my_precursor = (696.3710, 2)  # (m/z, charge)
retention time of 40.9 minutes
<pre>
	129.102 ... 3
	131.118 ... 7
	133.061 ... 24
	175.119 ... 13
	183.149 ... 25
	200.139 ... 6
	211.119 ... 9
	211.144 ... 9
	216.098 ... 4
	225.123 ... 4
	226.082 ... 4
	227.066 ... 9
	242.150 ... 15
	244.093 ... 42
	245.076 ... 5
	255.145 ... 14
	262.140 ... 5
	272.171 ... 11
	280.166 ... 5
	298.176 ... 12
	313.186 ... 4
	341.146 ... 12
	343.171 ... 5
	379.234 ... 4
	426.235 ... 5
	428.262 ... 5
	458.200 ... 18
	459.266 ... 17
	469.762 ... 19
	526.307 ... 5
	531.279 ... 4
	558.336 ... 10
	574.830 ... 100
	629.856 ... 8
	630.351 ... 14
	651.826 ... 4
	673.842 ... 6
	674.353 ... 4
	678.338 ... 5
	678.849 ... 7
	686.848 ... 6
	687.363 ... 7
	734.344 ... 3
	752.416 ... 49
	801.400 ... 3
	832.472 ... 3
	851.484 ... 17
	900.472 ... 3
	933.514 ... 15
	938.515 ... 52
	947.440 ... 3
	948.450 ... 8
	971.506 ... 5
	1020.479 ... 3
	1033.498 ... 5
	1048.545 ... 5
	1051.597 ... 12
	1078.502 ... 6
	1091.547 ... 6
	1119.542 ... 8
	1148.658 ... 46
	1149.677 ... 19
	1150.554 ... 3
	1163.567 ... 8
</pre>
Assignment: DQPISVGHVGGAVR
Match confidence: very high
Share of listed intensity explained: 64%
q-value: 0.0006
Protein match: Dihydrolipoamide acetyltransferase component of pyruvate dehydrogenase complex (EHO51_11150, A0A3G8M813)
Protein positions: 98-111
Measured neutral mass: 1390.727 Da
Peak labels: 574.830: y12++ | 938.515: y10+ | 752.416: y8+ | 1148.658: y12+ | 244.093: b2+ | 183.149: internal PI-CO | 469.762: y10++ | 851.484: y9+ | 459.266: y5+ | 630.351: y13-NH3++ | 175.119: y1+ | 341.146: b3+ | 298.176: internal PIS | 1051.597: y11+ | 558.336: y6+ | 227.066: b2-NH3+ | 211.144: internal PI | 629.856: y13-H2O++ | 687.363: p-H2O++ | 280.166: internal PIS-H2O | 426.235: internal QPIS | 526.307: y11++ | 216.098: a2+ | 226.082: b2-H2O+
Further peaks fit a co-eluting peptide: ARDDTYLQGVPR (2+, m/z 695.86): 272.171: y2+ | 343.171: b3+ | 428.262: y4+ | 458.200: b4+ | 832.472: y7+ | 933.514: y8+ | 1020.479: b9+ | 1048.545: y9+ | 1119.542: b10+ | 1163.567: y10+

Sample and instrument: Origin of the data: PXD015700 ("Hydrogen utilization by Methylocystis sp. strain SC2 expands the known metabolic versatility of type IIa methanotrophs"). The sample originates from Methylocystis hydrogenophila. Experimental condition: strain: SC2; material: cells. Digested with trypsin. Instrument used: Q Exactive.